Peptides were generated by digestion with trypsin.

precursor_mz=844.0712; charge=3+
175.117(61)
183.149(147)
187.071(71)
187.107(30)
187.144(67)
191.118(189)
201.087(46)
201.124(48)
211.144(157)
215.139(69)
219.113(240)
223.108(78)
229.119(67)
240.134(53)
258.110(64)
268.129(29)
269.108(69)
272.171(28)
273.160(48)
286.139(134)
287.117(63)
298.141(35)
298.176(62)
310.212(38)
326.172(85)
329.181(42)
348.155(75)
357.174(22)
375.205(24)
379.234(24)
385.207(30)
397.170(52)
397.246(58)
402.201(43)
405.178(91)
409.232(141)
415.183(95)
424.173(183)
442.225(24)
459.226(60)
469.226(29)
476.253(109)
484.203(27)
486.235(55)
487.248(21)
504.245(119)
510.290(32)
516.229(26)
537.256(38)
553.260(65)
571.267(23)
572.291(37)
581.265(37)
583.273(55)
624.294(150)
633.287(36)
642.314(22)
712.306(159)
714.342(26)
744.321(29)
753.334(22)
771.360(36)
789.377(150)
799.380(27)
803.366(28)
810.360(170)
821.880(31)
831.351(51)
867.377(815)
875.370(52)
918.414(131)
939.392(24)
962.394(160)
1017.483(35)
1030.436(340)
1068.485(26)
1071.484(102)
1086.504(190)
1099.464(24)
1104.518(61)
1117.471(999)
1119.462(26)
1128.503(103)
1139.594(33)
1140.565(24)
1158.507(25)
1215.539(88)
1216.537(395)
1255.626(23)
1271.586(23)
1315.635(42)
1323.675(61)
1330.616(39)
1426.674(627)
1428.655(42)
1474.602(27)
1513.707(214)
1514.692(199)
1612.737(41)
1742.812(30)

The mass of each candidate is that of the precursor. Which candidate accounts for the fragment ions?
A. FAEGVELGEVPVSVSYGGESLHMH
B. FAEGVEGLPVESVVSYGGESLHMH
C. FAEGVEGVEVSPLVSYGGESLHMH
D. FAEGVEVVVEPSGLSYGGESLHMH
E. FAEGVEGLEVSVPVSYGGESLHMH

Candidate C. Series b and y, matched ions: 15 for A, 16 for B, 21 for C, 14 for D and 15 for E.

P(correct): 99%
Fragment matches: y10 (1117.47); y8 (867.38); y13 (1426.67); y11 (1216.54); y9 (1030.44); b2 (219.11); y14 (1513.71); b11-H2O (1086.50); a2 (191.12); y3 (424.17); y7 (810.36); internal-PL (211.14); y5 (624.29); b8 (789.38); internal-PL-CO (183.15); internal-EGV (286.14); b9 (918.41); b5 (504.25); a5 (476.25); internal-EGVE (415.18); b4 (405.18); b3 (348.16); internal-EG (187.07); y2-H2O (269.11); internal-VE (229.12); internal-AEG (258.11); y2 (287.12); internal-SPL (298.18); b11 (1104.52); internal-VSPL (397.25); b5-H2O (486.24); internal-SL (201.12); internal-AE (201.09); internal-PLV (310.21); y4 (537.26); b8-H2O (771.36); b6 (633.29); b10 (1017.48); internal-VS (187.11); internal-VEGV (385.21); internal-EGV-H2O (268.13); y10-H2O (1099.46); internal-AEGV (357.17); y6 (753.33)